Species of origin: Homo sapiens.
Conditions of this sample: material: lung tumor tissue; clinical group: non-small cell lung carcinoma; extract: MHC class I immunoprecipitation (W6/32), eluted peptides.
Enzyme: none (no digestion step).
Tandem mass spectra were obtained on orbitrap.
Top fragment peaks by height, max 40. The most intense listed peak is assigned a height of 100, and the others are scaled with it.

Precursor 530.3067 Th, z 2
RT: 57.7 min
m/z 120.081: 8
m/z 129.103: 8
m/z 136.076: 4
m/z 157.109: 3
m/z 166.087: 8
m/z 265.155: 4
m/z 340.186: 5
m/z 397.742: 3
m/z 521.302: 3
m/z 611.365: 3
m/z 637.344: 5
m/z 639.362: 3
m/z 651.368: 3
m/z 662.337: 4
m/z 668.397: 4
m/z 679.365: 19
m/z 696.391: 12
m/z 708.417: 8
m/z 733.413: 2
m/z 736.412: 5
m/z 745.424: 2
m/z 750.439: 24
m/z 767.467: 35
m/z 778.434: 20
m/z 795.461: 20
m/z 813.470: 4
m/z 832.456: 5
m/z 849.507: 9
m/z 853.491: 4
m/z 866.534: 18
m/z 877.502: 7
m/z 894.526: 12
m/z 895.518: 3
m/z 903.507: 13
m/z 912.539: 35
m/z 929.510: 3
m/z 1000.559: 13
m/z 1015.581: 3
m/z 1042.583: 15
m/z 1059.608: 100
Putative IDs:
1. RPRTQGVVF | 99%
Calculated mass: 1058.5985 Da
Bond coverage: 4 of 8
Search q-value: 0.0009
Protein: 5' exonuclease Apollo (DCLRE1B, Q9H816)
Protein positions: 346-354
Order taken from the database: P2-G6
Ions assigned:
  120.081 F immonium
  166.087 y1
  265.155 y2
  340.186 b6-NH3++
  521.302 parent-H2O++
  639.362 int(PRTQGV)
  668.397 a6
  679.365 b6-NH3
  696.391 b6
  767.467 a7
  778.434 b7-NH3
  795.461 b7
  866.534 a8
  877.502 b8-NH3
  894.526 b8
  903.507 y8
  1059.608 parent